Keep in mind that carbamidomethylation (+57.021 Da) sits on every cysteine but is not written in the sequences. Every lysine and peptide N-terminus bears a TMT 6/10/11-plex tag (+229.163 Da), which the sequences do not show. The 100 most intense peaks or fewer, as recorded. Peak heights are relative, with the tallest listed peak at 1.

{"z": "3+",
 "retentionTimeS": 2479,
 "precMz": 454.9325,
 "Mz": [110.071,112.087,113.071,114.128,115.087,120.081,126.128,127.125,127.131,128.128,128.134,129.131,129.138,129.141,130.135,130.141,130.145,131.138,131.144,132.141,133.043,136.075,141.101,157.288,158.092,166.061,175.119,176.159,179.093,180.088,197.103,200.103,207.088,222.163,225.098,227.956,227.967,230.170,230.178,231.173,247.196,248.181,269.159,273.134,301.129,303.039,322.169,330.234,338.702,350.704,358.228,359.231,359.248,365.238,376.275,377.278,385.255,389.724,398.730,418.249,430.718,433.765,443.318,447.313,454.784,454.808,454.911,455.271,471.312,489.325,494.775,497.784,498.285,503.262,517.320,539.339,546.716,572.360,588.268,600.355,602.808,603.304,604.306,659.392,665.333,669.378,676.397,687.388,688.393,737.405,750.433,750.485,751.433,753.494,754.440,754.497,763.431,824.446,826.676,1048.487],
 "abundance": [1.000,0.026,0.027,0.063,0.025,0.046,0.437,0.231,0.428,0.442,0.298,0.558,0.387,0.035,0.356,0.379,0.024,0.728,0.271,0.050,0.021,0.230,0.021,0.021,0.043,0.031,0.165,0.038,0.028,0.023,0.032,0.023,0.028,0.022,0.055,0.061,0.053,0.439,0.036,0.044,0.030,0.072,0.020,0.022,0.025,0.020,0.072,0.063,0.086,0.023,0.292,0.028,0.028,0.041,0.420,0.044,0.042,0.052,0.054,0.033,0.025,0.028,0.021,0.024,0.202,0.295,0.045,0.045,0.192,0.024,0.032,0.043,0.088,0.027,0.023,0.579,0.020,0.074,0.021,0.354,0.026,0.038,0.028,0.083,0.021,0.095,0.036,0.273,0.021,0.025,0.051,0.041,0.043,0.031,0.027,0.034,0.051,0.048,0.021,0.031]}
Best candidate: QIESHYK (confidence 99%)
Modifications: only the fixed ones | Monoisotopic mass: 1361.7709 Da | Mass error: +3.5 ppm | Matched intensity: 78% | Backbone bonds with an ion: 6 of 6 | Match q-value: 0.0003 | Neutral mass: 1361.776 Da
What each peak is: 110.071 is Imm-H; 126.128 is tag reporter; 127.125 is tag reporter; 127.131 is tag reporter; 128.128 is tag reporter; 128.134 is tag reporter; 129.131 is tag reporter; 129.138 is tag reporter; 129.141 is tag reporter; 130.135 is tag reporter; 130.141 is tag reporter; 130.145 is tag reporter; 131.138 is tag reporter; 131.144 is tag reporter; 132.141 is tag reporter 13C; 136.075 is Imm-Y; 197.103 is int(SH-CO); 207.088 is int(SH-H2O); 225.098 is int(SH); 230.170 is intact tag; 231.173 is intact tag 13C; 273.134 is int(HY-CO); 301.129 is int(HY); 330.234 is a1; 338.702 is y3++; 358.228 is b1; 359.231 is b1 13C; 359.248 is y1-NH3; 376.275 is y1; 377.278 is y1 13C; 443.318 is a2; 471.312 is b2; 539.339 is y2; 572.360 is a3; 600.355 is b3; 659.392 is a4; 669.378 is b4-H2O; 676.397 is y3; 687.388 is b4; 688.393 is b4 13C; 763.431 is y4; 824.446 is b5

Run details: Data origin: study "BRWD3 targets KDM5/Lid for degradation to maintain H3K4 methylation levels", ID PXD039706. Biological source: Drosophila melanogaster. Sample details: material: embryos; time: 18-24 h after egg laying; extract: anti-HA immunoprecipitation; mixed conditions: BRWD3-HA IP and Oregon-R control IP, 3 replicates each. For digestion, trypsin was used. Tandem mass spectra were obtained on Orbitrap Fusion by means of HCD fragmentation.